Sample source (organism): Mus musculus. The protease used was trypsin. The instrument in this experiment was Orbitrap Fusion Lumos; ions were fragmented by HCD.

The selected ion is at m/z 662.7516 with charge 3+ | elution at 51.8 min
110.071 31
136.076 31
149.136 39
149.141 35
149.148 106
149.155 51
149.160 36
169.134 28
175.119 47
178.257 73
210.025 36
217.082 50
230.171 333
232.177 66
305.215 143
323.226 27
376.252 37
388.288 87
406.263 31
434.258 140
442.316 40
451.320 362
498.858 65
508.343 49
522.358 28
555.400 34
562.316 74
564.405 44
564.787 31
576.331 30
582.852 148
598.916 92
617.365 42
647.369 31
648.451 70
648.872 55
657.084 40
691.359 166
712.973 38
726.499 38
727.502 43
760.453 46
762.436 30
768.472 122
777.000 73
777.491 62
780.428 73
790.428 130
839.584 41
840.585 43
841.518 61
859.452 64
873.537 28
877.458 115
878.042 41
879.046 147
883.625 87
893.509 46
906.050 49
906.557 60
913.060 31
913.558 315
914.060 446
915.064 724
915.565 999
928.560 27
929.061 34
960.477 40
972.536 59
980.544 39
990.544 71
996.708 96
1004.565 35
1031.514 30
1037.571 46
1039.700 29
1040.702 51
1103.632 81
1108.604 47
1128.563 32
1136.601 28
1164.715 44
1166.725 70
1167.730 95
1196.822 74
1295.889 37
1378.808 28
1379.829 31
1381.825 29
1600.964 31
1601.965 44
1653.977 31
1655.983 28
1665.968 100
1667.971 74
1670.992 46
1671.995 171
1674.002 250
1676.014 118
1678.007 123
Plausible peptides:
1. (tmtpro)-EQEVSILK(tmtpro)K(tmtpro) 0.99
Molecular formula: C71[13C]21H159N15[15N]6O25; Theoretical neutral mass: 1985.2343 Da; Mass error: -0.6 ppm; Intensity explained: 26%; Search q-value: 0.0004; From protein: Myosin-9 (Myh9, Q8VDD5); Residues: 1166-1174; Organism: Mus musculus; Measured neutral mass: 1985.233 Da; Order not fixed by the main ion series: none
Marked peaks:
305.215	cleaved tag
406.263	a1
434.258	b1
442.316	y2++
451.320	y1
498.858	y3++
555.400	y4++
562.316	b2
598.916	y5++
648.451	y6++
657.084	precursor-NH3+++
691.359	b3
712.973	y7++
762.436	a4
768.472	b8++
777.000	y8++
790.428	b4
859.452	b5-H2O
877.458	b5
883.625	y2
972.536	b6-H2O
990.544	b6
996.708	y3
1103.632	b7
1196.822	y5
1295.889	y6